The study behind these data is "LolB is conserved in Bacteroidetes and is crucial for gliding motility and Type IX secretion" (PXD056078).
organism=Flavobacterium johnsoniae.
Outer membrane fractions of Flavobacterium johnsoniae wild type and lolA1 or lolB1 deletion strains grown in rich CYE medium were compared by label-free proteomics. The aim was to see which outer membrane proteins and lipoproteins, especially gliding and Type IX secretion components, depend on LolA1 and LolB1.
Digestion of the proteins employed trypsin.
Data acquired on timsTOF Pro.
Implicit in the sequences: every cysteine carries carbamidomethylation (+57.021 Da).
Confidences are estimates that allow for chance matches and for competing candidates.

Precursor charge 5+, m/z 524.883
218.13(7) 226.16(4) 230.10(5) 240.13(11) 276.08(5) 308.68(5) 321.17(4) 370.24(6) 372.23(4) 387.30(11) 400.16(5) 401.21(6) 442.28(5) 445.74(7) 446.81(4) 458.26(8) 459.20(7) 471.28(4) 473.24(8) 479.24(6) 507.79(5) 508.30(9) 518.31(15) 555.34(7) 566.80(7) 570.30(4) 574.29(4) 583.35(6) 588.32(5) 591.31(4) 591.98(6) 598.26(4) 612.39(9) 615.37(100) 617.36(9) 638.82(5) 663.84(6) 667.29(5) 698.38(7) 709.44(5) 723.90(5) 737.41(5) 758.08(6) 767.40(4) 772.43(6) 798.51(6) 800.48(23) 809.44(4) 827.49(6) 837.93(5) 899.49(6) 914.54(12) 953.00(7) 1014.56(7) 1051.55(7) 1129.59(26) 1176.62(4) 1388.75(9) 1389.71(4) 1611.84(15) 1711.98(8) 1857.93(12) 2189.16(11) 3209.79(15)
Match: FANVGYEKPKPFIDVDGKPMIVR
Confidence: 0.90
Modifications: none
Chemical formula: C122H190N30O32S
Matched intensity: 42%
Bond coverage: 9 of 22
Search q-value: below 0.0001
Protein's organism: Flavobacterium johnsoniae
Interpreted peaks: 370.24 = y3-NH3; 372.23 = y6 2+; 458.26 = y8 2+; 473.24 = internal PFID; 507.79 = y9 2+; 518.31 = y4; 583.35 = internal PKPFI; 615.37 = y5; 698.38 = internal PKPFID; 800.48 = y7; 1014.56 = y9; 1129.59 = y10; 1711.98 = y15; 2189.16 = y19